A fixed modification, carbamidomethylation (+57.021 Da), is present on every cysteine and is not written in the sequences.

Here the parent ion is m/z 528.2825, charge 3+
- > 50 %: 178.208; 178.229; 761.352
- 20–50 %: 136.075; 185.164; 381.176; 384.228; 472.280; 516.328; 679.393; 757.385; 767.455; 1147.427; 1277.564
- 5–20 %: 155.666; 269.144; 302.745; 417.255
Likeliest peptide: REPTVSSFYVK[GG]R 90%
Monoisotopic mass: 1581.8263 Da
Matched intensity: 23%
Bonds covered: 4 of 11
Protein: Nucleolar complex protein 4 homolog (NOC4L, Q9BVI4)
Location: 222-233
Organism: Homo sapiens
Neutral mass: 1581.826 Da
Order not fixed by the main ion series: R1-S7, K11-R12
Peak annotations: imm. Y (136.075), y2 (417.255), y3 (516.328), y4 (679.393), b7 (757.385)

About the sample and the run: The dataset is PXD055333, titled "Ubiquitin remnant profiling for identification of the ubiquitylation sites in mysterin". Sample organism: Homo sapiens. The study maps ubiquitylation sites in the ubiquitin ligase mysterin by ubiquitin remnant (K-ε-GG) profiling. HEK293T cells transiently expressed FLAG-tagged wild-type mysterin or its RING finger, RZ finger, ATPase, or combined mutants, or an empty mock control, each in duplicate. Sample details: strain: HEK293T; material: cells; extract: K-ε-GG ubiquitin remnant peptide enrichment. Digestion: trypsin. Recorded with HCD fragmentation (instrument: Orbitrap Fusion Lumos).